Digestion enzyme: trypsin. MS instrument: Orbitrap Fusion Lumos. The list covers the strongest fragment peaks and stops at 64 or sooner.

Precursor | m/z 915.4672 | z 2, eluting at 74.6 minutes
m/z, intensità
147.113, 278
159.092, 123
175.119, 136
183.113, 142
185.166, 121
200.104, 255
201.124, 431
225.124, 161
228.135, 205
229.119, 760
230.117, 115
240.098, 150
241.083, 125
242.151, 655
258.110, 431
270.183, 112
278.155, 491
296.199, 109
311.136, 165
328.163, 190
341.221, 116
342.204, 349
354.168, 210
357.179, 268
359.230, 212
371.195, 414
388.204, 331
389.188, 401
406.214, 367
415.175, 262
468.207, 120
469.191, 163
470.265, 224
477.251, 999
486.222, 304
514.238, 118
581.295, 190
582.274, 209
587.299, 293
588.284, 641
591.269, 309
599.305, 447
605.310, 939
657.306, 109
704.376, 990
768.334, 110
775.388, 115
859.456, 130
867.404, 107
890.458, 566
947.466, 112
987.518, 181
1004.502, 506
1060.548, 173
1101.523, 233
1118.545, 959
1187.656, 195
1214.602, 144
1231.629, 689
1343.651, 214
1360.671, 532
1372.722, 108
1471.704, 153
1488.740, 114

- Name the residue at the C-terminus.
  Lysine [K].

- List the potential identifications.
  {"LDLQELNNWVQAQMK": 0.99}

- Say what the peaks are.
  m/z 147.11: y1
m/z 159.09: W immonium
m/z 200.10: QA internal
m/z 201.12: a2
m/z 228.14: LN internal
m/z 229.12: b2
m/z 230.12: QE-28 internal
m/z 240.10: QE-18 internal
m/z 242.15: LQ internal
m/z 258.11: QE internal
m/z 278.16: y2
m/z 328.16: QAQ internal
m/z 342.20: b3
m/z 357.18: DLQ internal
m/z 371.20: LQE internal
m/z 388.20: y3-18
m/z 389.19: y3-17
m/z 406.21: y3
m/z 415.18: NNW internal
m/z 470.27: b4
m/z 477.25: y4
m/z 486.22: DLQE internal
m/z 581.30: b5-18
m/z 582.27: b5-17
m/z 588.28: y5-17
m/z 599.31: b5
m/z 605.31: y5
m/z 704.38: y6
m/z 890.46: y7
m/z 1004.50: y8
m/z 1101.52: y9-17
m/z 1118.55: y9
m/z 1214.60: y10-17
m/z 1231.63: y10
m/z 1343.65: y11-17
m/z 1360.67: y11
m/z 1471.70: y12-17
m/z 1488.74: y12

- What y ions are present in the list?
  y1, y2, y3, y4, y5, y6, y7, y8, y9, y10, y11 and y12.

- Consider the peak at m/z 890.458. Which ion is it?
  The ion at m/z 890.458 is y7, corresponding to the last 7 residues (WVQAQMK), charge 1+.